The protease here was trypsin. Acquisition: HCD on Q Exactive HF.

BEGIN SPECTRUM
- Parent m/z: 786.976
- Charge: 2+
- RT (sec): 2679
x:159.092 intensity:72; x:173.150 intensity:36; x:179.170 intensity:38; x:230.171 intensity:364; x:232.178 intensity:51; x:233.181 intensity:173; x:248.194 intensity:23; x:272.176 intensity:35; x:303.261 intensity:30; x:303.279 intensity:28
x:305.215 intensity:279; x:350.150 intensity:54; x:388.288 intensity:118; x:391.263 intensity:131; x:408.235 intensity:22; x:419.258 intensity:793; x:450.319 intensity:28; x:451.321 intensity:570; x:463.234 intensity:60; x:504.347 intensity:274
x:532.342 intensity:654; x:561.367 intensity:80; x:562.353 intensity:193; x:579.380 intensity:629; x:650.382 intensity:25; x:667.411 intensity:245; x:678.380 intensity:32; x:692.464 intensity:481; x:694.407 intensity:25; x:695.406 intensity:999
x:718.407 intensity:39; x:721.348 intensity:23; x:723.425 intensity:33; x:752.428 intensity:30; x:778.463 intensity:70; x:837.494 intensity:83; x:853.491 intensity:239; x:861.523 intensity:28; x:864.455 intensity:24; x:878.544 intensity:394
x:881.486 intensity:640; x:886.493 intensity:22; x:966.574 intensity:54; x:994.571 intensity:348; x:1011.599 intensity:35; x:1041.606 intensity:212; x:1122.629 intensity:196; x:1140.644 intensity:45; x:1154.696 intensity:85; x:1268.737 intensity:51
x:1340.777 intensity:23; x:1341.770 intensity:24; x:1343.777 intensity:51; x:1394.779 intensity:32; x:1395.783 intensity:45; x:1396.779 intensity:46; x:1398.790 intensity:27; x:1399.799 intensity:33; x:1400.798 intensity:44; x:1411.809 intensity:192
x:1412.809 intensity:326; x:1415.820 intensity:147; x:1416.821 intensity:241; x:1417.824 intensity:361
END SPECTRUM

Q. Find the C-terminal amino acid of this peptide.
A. Lysine [K].

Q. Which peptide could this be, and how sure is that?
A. [TMTpro]-NLYWIQK[TMTpro]
Estimated probability: 99%
Could also be: none

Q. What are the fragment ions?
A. [(159.09, "immonium W"), (305.22, "whole tag"), (350.15, "YW internal"), (391.26, "a1"), (419.26, "b1"), (451.32, "y1"), (463.23, "LYW internal"), (504.35, "a2"), (532.34, "b2"), (561.37, "y2-H2O"), (562.35, "y2-NH3"), (579.38, "y2"), (667.41, "a3"), (678.38, "b3-NH3"), (692.46, "y3"), (695.41, "b3"), (778.46, "p-NH3 2+"), (853.49, "a4"), (861.52, "y4-NH3"), (864.46, "b4-NH3"), (878.54, "y4"), (881.49, "b4"), (966.57, "a5"), (994.57, "b5"), (1041.61, "y5"), (1122.63, "b6"), (1154.70, "y6")]

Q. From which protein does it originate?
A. N-acetyltaurine hydrolase (PTER, Q96BW5), residues 56 to 62.

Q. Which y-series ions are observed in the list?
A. y1, y2, y3, y4, y5 and y6.

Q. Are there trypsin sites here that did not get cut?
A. Missed sites: 0.